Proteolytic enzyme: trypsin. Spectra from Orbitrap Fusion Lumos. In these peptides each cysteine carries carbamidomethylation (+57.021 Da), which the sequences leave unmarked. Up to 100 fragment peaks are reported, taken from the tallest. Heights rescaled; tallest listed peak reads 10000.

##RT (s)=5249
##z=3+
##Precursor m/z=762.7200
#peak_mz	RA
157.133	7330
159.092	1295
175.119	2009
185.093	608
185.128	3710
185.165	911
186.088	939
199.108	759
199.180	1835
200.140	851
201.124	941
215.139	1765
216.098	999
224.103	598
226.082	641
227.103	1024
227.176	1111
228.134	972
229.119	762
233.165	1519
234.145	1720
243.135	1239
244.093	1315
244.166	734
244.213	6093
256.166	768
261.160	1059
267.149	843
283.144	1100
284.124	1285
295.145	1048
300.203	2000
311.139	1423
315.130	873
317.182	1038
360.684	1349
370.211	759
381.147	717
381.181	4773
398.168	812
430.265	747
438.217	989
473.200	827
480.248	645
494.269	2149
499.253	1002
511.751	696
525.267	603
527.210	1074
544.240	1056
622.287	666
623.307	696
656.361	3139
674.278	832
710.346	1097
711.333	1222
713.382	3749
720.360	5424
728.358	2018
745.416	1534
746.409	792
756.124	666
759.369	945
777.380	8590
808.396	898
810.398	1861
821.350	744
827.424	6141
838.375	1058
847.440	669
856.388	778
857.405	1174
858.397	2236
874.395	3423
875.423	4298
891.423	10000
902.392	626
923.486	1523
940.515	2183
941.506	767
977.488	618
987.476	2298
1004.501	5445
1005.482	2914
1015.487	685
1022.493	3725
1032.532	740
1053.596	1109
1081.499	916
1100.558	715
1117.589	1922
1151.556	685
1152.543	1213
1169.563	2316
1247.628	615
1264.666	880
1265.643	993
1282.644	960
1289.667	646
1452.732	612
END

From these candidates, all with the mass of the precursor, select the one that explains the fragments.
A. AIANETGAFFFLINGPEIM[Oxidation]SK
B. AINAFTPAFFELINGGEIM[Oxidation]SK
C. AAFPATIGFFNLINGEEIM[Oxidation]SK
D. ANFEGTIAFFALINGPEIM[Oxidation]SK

Final answer: A, AIANETGAFFFLINGPEIM[Oxidation]SK.

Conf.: 0.99
Assigned peaks: 157.133 (a2+), 185.128 (b2+), 186.088 (internal-AN), 199.108 (internal-PE-CO), 199.180 (internal-LI-CO), 200.140 (internal-IN-CO), 215.139 (internal-EI-CO), 216.098 (internal-NE-CO), 226.082 (internal-NE-H2O), 227.103 (internal-PE), 227.176 (internal-LI), 228.134 (internal-IN), 233.165 (internal-FL-CO), 234.145 (y2+), 243.135 (internal-EI), 244.093 (internal-NE), 256.166 (b3+), 261.160 (internal-FL), 267.149 (internal-FF-CO), 284.124 (internal-GPE), 295.145 (internal-FF), 315.130 (internal-ANE), 317.182 (y3-CH4SO+), 360.684 (y6++), 370.211 (b4+), 381.181 (y3+), 398.168 (internal-NGPE), 430.265 (y4-CH4SO+), 494.269 (y4+), 499.253 (b5+), 623.307 (y5+), 656.361 (y6-CH4SO+), 710.346 (b8-H2O+), 711.333 (b8-NH3+), 713.382 (y7-CH4SO+), 720.360 (y6+), 728.358 (b8+), 759.369 (y7-H2O+), 777.380 (y7+), 827.424 (y8-CH4SO+), 857.405 (b9-H2O+), 858.397 (b9-NH3+), 874.395 (y8-NH3+), 875.423 (b9+), 891.423 (y8+), 940.515 (y9-CH4SO+), 987.476 (y9-NH3+), 1004.501 (y9+), 1022.493 (b10+), 1053.596 (y10-CH4SO+), 1100.558 (y10-NH3+), 1117.589 (y10+), 1151.556 (b11-H2O+), 1152.543 (b11-NH3+), 1169.563 (b11+), 1247.628 (y11-NH3+), 1264.666 (y11+), 1282.644 (b12+)